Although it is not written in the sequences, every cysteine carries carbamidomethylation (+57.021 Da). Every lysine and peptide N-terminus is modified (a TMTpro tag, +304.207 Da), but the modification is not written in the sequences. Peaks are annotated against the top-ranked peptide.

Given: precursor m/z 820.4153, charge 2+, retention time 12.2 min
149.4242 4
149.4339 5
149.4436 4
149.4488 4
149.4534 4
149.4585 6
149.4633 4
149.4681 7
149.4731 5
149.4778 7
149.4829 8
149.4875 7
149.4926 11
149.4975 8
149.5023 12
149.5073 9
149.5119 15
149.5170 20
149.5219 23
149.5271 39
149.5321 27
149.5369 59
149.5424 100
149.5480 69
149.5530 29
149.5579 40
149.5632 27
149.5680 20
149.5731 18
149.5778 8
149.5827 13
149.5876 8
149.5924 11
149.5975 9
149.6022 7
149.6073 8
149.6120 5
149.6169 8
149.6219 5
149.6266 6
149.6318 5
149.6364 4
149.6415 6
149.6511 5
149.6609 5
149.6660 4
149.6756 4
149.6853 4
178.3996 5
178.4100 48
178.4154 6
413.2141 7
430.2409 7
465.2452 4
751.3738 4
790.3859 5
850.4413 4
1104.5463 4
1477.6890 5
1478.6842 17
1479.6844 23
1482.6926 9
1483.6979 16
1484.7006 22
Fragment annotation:
y4: 430.24
y8: 790.39
y11: 1104.55
b1: 465.25
b4: 751.37
b5: 850.44
y4-17: 413.21
Match: CASQVGMTAPGTR 0.90
Modified residues: only the fixed ones | Chemical formula: C60[13C]7H115N19[15N]2O22S2 | Monoisotopic mass: 1638.8143 Da | Precursor error: +1.1 ppm | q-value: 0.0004 | From protein: Calponin-2 (CNN2, Q99439) | Taxon: Homo sapiens | Stretches of unproven order: S3-Q4, G6-A9, P10-R13

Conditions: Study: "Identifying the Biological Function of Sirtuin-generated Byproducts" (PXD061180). Taxonomy: Homo sapiens. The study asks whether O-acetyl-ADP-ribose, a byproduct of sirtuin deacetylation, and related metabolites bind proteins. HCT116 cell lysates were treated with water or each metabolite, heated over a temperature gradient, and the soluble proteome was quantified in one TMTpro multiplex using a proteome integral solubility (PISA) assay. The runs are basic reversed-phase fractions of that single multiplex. Experimental condition: strain: HCT116; material: cell lysate; extract: soluble fraction after 48-58 °C heat gradient; multiplexed treatments: water control, O-acetyl-ADP-ribose, ADP-ribose, nicotinamide, NAD, AMP (1 mM each). Peptides were produced with trypsin as the protease. Fragmentation by HCD; spectra measured on Orbitrap Fusion Lumos.